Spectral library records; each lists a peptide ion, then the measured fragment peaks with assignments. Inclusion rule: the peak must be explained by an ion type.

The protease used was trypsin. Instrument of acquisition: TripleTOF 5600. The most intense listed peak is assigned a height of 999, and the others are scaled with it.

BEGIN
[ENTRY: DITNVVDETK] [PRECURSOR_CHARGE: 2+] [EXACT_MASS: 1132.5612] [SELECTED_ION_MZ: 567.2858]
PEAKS
72.0799  39 [V immonium]
74.0610  66 [T immonium]
86.0964  111 [L/I immonium]
88.0398  74 [a1]
147.1106  57 [y1]
201.1193  999 [a2]
216.1007  129 [int TN]
229.1153  379 [b2]
245.0778  30 [int DE]
248.1607  203 [y2]
315.1595  90 [int TNV]
330.1607  82 [b3]
344.1473  29 [int VDE]
359.1902  69 [y3-18]
377.2062  66 [y3]
426.1917  49 [b4-18]
427.1777  41 [b4-17]
444.2162  48 [b4]
474.2232  41 [y4-18]
492.2219  206 [y4]
543.2644  52 [b5]
558.7697  64 [precursor-17^2+]
591.3022  575 [y5]
690.3709  194 [y6]
804.4204  169 [y7]
888.4229  39 [y8-17]
905.4491  856 [y8]
END
Estimated probability: 99%

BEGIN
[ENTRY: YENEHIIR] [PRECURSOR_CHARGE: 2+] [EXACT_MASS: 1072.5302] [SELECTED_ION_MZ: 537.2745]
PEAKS
86.0978  68 [L/I immonium]
136.0743  326 [Y immonium]
175.1143  94 [y1]
265.1227  270 [a2]
288.1992  140 [y2]
293.1073  99 [b2]
401.2754  130 [y3]
455.7486  34 [y7^2+]
528.7701  54 [precursor-17^2+]
645.2632  28 [a5]
667.3813  96 [y5]
673.2618  35 [b5]
764.4070  30 [y6-17]
781.4324  270 [y6]
786.3176  28 [b6]
892.4648  63 [y7-18]
910.4698  125 [y7]
1073.5389  999 [precursor]
END
Estimated probability: 99%